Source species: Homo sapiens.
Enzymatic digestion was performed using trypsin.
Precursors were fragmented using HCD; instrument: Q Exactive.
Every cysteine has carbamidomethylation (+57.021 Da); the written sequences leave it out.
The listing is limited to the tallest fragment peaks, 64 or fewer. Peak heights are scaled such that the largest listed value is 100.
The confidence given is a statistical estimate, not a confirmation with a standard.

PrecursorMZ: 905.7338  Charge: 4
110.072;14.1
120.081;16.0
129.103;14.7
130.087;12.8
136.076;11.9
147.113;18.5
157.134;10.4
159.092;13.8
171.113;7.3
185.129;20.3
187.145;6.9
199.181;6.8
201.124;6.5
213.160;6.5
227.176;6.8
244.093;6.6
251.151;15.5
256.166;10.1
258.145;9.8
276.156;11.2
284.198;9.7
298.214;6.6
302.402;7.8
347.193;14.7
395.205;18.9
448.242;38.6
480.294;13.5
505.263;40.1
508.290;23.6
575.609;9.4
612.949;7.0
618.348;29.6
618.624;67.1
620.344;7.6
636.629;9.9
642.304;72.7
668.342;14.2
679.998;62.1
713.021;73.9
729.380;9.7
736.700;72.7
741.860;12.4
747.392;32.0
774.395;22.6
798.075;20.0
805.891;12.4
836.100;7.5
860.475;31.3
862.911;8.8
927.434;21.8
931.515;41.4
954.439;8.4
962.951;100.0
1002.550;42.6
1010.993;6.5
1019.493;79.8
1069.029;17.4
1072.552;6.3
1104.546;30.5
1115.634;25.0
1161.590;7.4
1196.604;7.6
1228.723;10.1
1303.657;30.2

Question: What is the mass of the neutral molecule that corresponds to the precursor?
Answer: (m/z − 1.00728) × 4 = 3618.906 Da.

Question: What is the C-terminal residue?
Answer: K (lysine).

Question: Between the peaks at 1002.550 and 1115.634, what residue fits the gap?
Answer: Measured gap 113.084 versus residue mass 113.084: a match to leucine or isoleucine (L/I).

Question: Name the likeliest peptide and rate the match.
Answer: HLVTM[Oxidation]ATSEHVIM[Oxidation]QNEALVALALIAALELGTAEK
Probability: 0.99

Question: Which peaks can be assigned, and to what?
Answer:
H immonium: 110.072
y1-H2O: 129.103
y1-NH3: 130.087
y1: 147.113
internal AL-CO: 157.134
internal VA: 171.113
internal AL: 185.129
internal LI-CO: 199.181
internal VT: 201.124
internal LV: 213.160
internal LI: 227.176
internal NE: 244.093
b2: 251.151
internal ALA: 256.166
y2-H2O: 258.145
y2: 276.156
internal ALV: 284.198
internal LAL: 298.214
y3: 347.193
y4: 448.242
y5: 505.263
b15+++: 575.609
y6: 618.348
b16+++: 618.624
b17+++: 642.304
b12++: 668.342
b18+++: 679.998
b19+++: 713.021
y7-H2O: 729.380
b20+++: 736.700
b13++: 741.860
y7: 747.392
b21+++: 774.395
b22+++: 798.075
b14++: 805.891
y8: 860.475
b15++: 862.911
b16++: 927.434
y9: 931.515
b17-NH3++: 954.439
b17++: 962.951
y10: 1002.550
b18++: 1019.493
b19++: 1069.029
b20++: 1104.546
y11: 1115.634
b22++: 1196.604
y12: 1228.723